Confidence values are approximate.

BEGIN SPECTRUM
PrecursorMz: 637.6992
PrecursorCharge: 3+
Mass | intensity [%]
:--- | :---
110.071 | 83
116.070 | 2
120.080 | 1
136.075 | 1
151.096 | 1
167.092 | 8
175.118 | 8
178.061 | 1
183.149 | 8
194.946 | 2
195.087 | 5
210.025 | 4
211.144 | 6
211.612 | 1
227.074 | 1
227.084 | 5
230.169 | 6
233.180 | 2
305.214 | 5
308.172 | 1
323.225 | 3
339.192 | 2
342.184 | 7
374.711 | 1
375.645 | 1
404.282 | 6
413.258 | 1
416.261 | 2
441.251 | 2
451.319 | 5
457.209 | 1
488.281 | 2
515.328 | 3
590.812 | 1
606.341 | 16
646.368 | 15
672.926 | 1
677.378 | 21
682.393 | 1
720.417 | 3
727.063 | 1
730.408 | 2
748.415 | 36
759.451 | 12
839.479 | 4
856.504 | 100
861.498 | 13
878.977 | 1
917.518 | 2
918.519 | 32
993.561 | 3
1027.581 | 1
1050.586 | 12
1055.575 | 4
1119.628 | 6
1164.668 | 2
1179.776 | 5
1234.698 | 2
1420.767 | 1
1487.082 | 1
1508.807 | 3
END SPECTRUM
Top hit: (+304.21)-VSDAALGHPLMVQLR (confidence 99%)
Chemical formula: C78[13C]7H144N22[15N]2O23S
Theoretical neutral mass: 1910.0732 Da
Bonds covered: 13 of 14
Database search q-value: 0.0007
Order not shown by the fragments: Q13-L14
Labelled peaks:
175.118: y1
416.261: y3
515.328: y4
646.368: y5
759.451: y6
856.504: y7
993.561: y8
1050.586: y9
1234.698: y11
1420.767: y13
404.282: b1
606.341: b3
677.378: b4
748.415: b5
861.498: b6
918.519: b7
1055.575: b8
839.479: y7-NH3
730.408: b5-H2O
720.417: a5
1027.581: a8
167.092: int(GH-CO)
183.149: int(PL-CO)
195.087: int(GH)
211.144: int(PL)
308.172: int(LGH)
342.184: int(PLM)
441.251: int(PLMV)
682.393: int(PLMVQL)
110.071: imm H
305.214: tag ion

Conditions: The peptides come from proteins digested with trypsin. Data were collected on Orbitrap Exploris 480. The software merged each recognised isotope cluster into one peak at charge 1.